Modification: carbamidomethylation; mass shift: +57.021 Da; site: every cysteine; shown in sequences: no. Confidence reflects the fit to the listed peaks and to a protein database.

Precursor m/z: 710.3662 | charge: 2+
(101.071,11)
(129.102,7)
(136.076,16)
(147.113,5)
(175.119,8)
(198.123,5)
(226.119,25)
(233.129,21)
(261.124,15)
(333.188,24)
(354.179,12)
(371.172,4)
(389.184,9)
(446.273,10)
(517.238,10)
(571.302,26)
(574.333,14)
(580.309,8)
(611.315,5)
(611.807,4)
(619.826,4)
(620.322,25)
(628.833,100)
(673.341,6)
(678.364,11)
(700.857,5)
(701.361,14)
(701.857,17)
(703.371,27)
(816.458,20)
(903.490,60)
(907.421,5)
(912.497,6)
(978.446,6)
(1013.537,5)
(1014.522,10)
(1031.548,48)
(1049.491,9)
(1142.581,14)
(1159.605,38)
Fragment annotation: 101.071 -> Q immonium | 136.076 -> Y immonium | 175.119 -> y1 | 198.123 -> internal PQ-CO | 226.119 -> internal PQ | 233.129 -> a2 | 261.124 -> b2 | 333.188 -> y3 | 354.179 -> internal PQQ | 371.172 -> b3-H2O | 389.184 -> b3 | 446.273 -> y4 | 517.238 -> b4 | 571.302 -> y10-H2O²⁺ | 574.333 -> y5 | 580.309 -> y10²⁺ | 619.826 -> y11-H2O²⁺ | 620.322 -> y11-NH3²⁺ | 628.833 -> y11²⁺ | 701.361 -> p-H2O²⁺ | 701.857 -> p-NH3²⁺ | 703.371 -> y6 | 816.458 -> y7 | 903.490 -> y8 | 1013.537 -> y9-H2O | 1014.522 -> y9-NH3 | 1031.548 -> y9 | 1142.581 -> y10-NH3 | 1159.605 -> y10
Peptide call: YPQQSLEQIGTR (99%)
Mods: none
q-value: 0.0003

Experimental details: Sample details: run type: standard; material: synthetic tryptic peptide pool. How were the spectra acquired? On Orbitrap Fusion ETD, using HCD. These are synthetic peptides, not a digest.